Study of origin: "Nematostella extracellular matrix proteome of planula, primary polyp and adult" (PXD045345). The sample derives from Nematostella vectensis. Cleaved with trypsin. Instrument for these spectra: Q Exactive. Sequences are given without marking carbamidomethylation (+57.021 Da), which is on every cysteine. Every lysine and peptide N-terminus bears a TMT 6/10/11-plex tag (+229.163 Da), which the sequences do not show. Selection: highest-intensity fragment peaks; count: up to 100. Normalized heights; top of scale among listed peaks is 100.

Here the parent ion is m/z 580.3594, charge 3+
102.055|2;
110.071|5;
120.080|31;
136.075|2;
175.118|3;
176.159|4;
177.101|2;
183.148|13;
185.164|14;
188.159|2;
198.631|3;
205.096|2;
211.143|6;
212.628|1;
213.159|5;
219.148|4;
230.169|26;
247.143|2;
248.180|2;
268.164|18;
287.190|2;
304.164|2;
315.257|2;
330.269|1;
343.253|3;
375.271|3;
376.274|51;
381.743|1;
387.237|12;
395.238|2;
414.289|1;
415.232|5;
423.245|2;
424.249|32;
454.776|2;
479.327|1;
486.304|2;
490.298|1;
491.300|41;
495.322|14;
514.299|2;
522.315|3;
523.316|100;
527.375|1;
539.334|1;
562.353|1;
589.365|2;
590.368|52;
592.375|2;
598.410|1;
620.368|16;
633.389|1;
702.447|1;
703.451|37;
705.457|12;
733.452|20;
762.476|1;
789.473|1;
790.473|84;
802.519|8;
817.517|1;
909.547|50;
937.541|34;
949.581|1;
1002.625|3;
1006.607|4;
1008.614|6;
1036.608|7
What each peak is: 376.274 [y1 +K] | 491.300 [y2 +D] | 590.368 [y3 +V] | 703.451 [y4 +I] | 802.519 [y5 +V] | 949.581 [y6 +F] | 1006.607 [y7 +G] | 287.190 [b1 +G] | 424.249 [b2 +H] | 212.628 [b2²⁺] | 523.316 [b3 +V] | 620.368 [b4 +P] | 733.452 [b5 +L] | 790.473 [b6 +G] | 937.541 [b7 +F] | 1036.608 [b8 +V] | 495.322 [a3] | 592.375 [a4] | 705.457 [a5] | 762.476 [a6] | 909.547 [a7] | 1008.614 [a8] | 177.101 [GF-CO internal] | 183.148 [PL-CO internal] | 185.164 [VI-CO internal] | 205.096 [GF internal] | 211.143 [PL internal] | 213.159 [VI internal] | 219.148 [FV-CO internal] | 247.143 [FV internal] | 268.164 [PLG internal] | 304.164 [GFV internal] | 415.232 [PLGF internal] | 514.299 [PLGFV internal] | 110.071 [imm H] | 120.080 [imm F] | 230.169 [intact tag]
Leading candidate: GHVPLGFVIVDK (99%)
Modified residues: only the fixed ones; Molecular formula: C77[13C]8H137N17[15N]2O19; Monoisotopic mass: 1738.0547 Da; Precursor error: +0.9 ppm; Intensity explained: 91%; Cleavages seen: 11 of 11; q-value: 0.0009; Taxon: Nematostella vectensis; Neutral mass: 1738.056 Da; Residues whose order the peaks leave open: none